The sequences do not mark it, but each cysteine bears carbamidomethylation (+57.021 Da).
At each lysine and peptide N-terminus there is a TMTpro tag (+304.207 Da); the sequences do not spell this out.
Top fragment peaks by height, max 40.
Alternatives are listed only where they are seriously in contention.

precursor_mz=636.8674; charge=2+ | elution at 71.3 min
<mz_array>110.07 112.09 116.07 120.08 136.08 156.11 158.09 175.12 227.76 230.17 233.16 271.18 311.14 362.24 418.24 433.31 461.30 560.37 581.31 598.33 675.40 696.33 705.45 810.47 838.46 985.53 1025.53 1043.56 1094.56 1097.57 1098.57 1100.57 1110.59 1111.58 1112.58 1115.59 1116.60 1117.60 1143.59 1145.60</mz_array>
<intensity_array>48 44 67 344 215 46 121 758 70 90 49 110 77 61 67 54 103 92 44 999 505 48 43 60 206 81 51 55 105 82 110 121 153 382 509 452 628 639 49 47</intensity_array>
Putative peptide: GVVDYFLR
Reliability: 0.99
PTMs: only the fixed ones
Molecular formula: C54[13C]7H94N12[15N]2O15
Monoisotopic mass: 1271.7199 Da
Precursor error: +0.3 ppm
Matched intensity: 51%
Source protein: CTP synthase 1 (CTPS1, P17812)
Location: 261-268
Neutral mass: 1271.720 Da
Specificity: one end was not made by the enzyme
Residues whose order the peaks leave open: none
Peak assignments: imm(R-NH3) 112.09, imm(F) 120.08, imm(Y) 136.08, y1-NH3 158.09, y1 175.12, y2-NH3 271.18, internal-YF 311.14, b1 362.24, y3-NH3 418.24, a2 433.31, b2 461.30, b3 560.37, y4-NH3 581.31, y4 598.33, b4 675.40, y5-NH3 696.33, a5 810.47, b5 838.46, b6 985.53

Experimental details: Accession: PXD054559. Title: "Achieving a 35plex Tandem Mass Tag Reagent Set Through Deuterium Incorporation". The specimen is from Homo sapiens. Sample details: material: cells. Cleaved with trypsin. MS/MS fragmentation: HCD.